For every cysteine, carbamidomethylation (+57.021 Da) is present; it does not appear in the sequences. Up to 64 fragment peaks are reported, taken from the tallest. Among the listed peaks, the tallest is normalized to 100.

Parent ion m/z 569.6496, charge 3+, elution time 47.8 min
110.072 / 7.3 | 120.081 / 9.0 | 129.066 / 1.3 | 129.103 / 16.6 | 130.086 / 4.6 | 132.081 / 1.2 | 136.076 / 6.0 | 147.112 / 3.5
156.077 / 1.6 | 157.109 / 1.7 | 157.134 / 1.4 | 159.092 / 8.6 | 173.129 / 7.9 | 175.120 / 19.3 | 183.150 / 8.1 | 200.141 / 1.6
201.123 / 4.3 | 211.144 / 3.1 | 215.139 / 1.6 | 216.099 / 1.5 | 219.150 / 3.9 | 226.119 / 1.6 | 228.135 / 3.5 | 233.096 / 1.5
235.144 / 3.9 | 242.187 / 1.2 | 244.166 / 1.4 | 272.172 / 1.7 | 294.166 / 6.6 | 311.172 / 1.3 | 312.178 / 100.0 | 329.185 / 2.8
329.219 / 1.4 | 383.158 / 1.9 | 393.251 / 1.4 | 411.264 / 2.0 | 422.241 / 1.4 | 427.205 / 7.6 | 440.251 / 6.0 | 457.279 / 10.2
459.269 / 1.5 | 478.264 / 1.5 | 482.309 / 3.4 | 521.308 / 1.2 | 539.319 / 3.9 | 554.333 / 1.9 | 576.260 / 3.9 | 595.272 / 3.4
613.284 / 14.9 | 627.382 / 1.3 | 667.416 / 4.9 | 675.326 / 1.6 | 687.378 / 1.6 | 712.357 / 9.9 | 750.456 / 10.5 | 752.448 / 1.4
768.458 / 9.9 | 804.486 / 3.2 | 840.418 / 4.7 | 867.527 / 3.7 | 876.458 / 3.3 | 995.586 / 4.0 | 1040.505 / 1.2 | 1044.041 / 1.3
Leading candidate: KLSQPITVQVWN(deam)HR
Conf.: 0.99
Modifications: deamidation on N12; Error: +0.3 ppm; Order not fixed by the main ion series: K1-L2
Annotated peaks: 312.18: y2; 175.12: y1; 613.28: y4; 750.46: b7-H2O; 457.28: b4; 712.36: y5; 768.46: b7; 159.09: immonium W; 183.15: int PI-CO; 173.13: int LS-CO; 427.21: y3; 110.07: immonium H; 294.17: y2-H2O; 440.25: b4-NH3; 667.42: b6; 840.42: y6; 201.12: int LS; 995.59: b9; 539.32: b10-NH3++; 867.53: b8; 228.14: int VQ; 595.27: y4-H2O; 211.14: int PI; 329.19: int LSQ; 411.26: int PITV; 554.33: b5; 157.11: y1-H2O; 200.14: int VQ-CO; 215.14: int IT; 226.12: int QP; 216.10: int SQ; 329.22: b3; 311.17: int LSQ-H2O; 242.19: b2

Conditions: Organism of origin: Homo sapiens. Enzyme used for proteolysis: trypsin. How were the ions fragmented? By HCD.